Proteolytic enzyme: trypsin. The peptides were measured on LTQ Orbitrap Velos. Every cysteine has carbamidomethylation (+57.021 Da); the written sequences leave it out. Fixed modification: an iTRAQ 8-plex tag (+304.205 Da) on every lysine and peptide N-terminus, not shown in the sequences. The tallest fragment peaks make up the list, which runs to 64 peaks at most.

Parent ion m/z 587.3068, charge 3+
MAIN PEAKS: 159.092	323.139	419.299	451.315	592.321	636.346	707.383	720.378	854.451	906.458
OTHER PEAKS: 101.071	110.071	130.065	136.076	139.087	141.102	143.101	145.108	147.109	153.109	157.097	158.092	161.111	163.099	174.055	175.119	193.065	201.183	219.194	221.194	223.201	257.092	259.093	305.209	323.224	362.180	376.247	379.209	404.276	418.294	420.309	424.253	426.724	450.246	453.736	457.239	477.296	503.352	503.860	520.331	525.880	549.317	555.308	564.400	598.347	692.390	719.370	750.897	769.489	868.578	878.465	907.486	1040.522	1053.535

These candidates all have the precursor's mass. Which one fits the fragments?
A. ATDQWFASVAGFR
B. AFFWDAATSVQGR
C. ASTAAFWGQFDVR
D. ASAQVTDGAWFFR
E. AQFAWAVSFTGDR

Answer: A, ATDQWFASVAGFR.

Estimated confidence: 99%
Peak assignments:
  101.071 Imm-Q
  158.092 y1-NH3
  159.092 Imm-W
  175.119 y1
  362.180 y3-NH3
  376.247 b1
  379.209 y3
  450.246 y4
  477.296 b2
  549.317 y5
  592.321 b3
  636.346 y6
  692.390 a4
  707.383 y7
  720.378 b4
  854.451 y8
  878.465 a5
  906.458 b5
  1040.522 y9
  1053.535 b6